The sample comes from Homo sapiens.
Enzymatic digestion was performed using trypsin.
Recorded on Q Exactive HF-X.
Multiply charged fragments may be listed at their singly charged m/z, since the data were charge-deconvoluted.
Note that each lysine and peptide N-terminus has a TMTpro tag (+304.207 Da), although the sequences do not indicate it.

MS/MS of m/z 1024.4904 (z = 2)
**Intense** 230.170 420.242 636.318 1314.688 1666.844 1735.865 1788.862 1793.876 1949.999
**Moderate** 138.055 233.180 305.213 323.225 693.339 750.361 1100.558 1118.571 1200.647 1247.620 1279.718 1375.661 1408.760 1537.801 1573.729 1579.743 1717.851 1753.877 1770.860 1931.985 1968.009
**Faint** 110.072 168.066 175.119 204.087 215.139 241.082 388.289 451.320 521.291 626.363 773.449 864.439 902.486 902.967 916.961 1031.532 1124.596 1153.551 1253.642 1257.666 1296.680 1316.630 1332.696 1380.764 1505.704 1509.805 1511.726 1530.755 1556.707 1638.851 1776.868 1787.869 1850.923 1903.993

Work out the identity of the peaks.
215.139 y2; 305.213 cleaved tag; 420.242 b1; 521.291 b2; 636.318 b3; 693.339 b4; 750.361 b5; 916.961 b12-H3PO4^2+; 1200.647 y8-H3PO4; 1257.666 y9-H3PO4; 1279.718 b7; 1314.688 y10-H3PO4; 1380.764 a8; 1408.760 b8; 1509.805 a9; 1530.755 y12-H3PO4; 1537.801 b9; 1638.851 a10; 1666.844 b10; 1735.865 b11-H3PO4

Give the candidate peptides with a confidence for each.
{"DTDGGPKEEES[+79.9663]PV": "very strong"}

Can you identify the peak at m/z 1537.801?
Peak m/z 1537.801 -> b9: the first 9 residues (DTDGGPKEE), charge 1+.

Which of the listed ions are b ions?
b1, b2, b3, b4, b5, b7, b8, b9 and b10.

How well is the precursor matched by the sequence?
Compared with the calculated m/z (1024.4895), the error amounts to +0.9 ppm.